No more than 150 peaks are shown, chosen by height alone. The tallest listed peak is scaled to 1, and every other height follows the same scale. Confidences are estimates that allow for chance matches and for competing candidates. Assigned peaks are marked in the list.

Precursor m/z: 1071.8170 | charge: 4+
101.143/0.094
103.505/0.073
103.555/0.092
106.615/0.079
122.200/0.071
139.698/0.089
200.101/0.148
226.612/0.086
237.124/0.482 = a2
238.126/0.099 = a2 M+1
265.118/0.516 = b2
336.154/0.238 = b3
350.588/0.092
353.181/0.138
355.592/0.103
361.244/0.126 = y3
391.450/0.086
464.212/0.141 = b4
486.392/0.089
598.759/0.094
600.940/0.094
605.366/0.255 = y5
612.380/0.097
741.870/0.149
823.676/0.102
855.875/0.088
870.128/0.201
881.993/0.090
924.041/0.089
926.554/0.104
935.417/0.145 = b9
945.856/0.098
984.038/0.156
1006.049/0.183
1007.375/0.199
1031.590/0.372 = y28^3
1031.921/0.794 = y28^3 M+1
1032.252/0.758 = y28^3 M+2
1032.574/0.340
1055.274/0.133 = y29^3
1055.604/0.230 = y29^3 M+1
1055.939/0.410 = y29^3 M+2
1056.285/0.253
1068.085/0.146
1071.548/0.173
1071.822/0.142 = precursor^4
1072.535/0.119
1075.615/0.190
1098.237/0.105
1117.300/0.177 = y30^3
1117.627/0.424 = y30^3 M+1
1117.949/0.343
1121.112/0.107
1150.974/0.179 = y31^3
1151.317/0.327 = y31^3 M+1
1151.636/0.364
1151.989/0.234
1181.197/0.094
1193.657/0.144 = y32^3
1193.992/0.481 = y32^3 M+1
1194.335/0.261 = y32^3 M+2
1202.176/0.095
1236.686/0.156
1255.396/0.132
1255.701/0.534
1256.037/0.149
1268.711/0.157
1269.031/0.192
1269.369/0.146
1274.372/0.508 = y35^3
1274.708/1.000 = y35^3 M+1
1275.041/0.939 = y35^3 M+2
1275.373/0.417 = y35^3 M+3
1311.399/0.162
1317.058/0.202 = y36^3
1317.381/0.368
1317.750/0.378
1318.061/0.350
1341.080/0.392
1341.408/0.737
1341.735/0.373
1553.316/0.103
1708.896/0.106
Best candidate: TYAQGGQQTWAPERPLVGVNGLDVTSLRPFDLVIPFTIK (probable)
Calculated mass: 4283.2743 Da | Precursor error: -8.3 ppm | Intensity explained: 50% | Protein: Filamin-A (FLNA, P21333) | Protein positions: 1762-1800 | Taxon: Homo sapiens

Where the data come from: Organism of origin: Homo sapiens. Fragmentation mode: HCD.